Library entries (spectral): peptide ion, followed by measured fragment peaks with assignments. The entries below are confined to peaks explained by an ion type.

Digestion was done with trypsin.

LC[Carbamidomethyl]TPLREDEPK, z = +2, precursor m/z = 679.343
1114.520/58.1 <b9>
985.479/30.6 <b8>
983.513/26.9 <y8>
740.358/4.5 <int. PLREDE>
375.165/3.3 <b3>
355.198/17.0 <y3-18>
274.122/25.8 <b2>
246.127/4.7 <a2>
244.166/100.0 <y2>
226.154/16.5 <y2-18>
147.113/25.2 <y1>
133.043/24.1 <immonium C(cam)>
130.086/10.7 <y1-17>
129.102/38.0 <y1-18>
101.107/3.1 <immonium K>
Confidence in the match: confident